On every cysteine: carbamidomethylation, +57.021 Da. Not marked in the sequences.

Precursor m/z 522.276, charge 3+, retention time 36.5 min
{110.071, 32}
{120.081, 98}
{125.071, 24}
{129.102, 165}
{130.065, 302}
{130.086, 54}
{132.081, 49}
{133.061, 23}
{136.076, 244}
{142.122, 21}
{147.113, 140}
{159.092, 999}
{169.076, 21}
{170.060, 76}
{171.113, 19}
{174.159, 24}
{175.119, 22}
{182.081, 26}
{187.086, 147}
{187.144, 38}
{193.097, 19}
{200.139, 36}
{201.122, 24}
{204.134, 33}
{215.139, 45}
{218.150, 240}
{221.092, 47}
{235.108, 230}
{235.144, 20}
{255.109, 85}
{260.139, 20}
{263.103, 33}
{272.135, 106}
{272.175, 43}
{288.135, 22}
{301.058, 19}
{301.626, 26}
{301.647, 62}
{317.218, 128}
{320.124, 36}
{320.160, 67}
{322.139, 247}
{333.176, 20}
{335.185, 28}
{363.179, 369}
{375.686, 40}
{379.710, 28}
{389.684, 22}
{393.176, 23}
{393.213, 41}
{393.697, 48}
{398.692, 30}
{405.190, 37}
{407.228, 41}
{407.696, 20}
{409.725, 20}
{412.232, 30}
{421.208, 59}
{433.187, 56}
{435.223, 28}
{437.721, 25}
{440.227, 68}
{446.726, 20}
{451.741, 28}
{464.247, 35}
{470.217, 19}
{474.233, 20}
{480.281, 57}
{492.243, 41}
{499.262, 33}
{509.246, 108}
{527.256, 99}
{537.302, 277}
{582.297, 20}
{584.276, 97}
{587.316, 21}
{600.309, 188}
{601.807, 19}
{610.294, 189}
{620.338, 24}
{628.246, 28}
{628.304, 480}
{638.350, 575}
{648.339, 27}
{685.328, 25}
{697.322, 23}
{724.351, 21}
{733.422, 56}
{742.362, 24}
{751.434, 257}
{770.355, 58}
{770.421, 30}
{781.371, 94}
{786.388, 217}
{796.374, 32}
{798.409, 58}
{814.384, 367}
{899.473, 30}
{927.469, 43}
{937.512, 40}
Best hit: DRPASTWLTGYVAK
Confidence: secure, 99%
PTMs: none; Bonds covered: 11 of 13
Annotation:
y1-H2O: 129.102
y1-NH3: 130.086
immonium Y: 136.076
y1: 147.113
immonium W: 159.092
internal VA: 171.113
internal LT-CO: 187.144
internal GY-CO: 193.097
y2-H2O: 200.139
y2-NH3: 201.122
internal LT: 215.139
y2: 218.150
internal GY: 221.092
b2-NH3: 255.109
internal TW-CO: 260.139
b2: 272.135
internal TW: 288.135
y3: 317.218
internal GYV: 320.160
internal TGY: 322.139
b7-H2O^2: 398.692
b7^2: 407.696
a4: 412.232
internal TGYV: 421.208
internal LTGY: 435.223
b4: 440.227
y4: 480.281
a5: 499.262
b5-H2O: 509.246
b5: 527.256
y5: 537.302
a6: 600.309
b6-H2O: 610.294
y6-H2O: 620.338
b6: 628.304
y6: 638.350
y7-H2O: 733.422
y7: 751.434
a7: 786.388
b7-H2O: 796.374
b7: 814.384
a8: 899.473
b8: 927.469
y8: 937.512
Likely co-fragmented peptide: DFGLDYEGK, 2+, precursor 522.24. Ions: y2 204.134, b2 263.103, b3 320.124, y3 333.176, y6 724.351, y7 781.371

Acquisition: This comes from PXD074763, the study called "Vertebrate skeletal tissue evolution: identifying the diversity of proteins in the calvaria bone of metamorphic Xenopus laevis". The specimen is from Xenopus laevis. The sample: material: calvaria bone (frontoparietal); time: stage NF60 (metamorphic tadpole). Enzyme: trypsin. Peptides were fragmented with HCD and the spectra were recorded on Q Exactive HF-X.